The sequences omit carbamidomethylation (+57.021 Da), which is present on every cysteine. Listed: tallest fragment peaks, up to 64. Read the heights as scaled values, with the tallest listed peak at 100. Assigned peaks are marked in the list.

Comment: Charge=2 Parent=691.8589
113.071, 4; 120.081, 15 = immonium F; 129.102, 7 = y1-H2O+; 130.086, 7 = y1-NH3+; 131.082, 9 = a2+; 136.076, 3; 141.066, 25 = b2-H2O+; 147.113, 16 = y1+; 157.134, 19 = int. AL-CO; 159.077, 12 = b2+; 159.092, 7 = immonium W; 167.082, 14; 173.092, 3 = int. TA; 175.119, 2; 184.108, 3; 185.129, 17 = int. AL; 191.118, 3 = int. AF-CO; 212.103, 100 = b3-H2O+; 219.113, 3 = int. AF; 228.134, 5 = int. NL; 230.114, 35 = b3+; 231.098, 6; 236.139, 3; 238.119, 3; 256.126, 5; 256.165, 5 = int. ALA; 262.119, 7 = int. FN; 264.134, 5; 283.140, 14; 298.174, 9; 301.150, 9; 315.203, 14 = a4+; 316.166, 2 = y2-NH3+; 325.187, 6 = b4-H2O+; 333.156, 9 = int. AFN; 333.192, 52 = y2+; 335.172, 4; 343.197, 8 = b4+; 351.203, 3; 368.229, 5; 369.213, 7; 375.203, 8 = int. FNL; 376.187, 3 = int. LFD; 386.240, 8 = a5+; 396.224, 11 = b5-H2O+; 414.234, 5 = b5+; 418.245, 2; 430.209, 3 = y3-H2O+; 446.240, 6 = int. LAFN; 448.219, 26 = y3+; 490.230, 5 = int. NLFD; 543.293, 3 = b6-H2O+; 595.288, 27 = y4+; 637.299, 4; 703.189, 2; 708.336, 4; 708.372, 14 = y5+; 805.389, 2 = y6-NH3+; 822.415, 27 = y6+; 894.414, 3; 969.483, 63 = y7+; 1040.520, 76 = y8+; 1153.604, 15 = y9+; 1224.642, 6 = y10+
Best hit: GTALAFNLFDWK, 99%
Modified residues: none
Chemical formula: C67H95N15O17
Monoisotopic mass: 1381.7030 Da
Precursor mass error: +0.2 ppm
Matched intensity: 86%
Bonds covered: 10 of 11
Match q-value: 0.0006
Order taken from the database: G1-T2

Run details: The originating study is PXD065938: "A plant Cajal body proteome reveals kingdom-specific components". Sample organism: Nicotiana benthamiana. Sample details: material: leaf; extract: streptavidin-enriched biotinylated proteins; treatment: biotin labelling; method: Q Exactive HF, top7; pooled peak list. The enzyme used for digestion was trypsin. Fragment m/z values are singly charged equivalents where a charge could be assigned, and as recorded otherwise.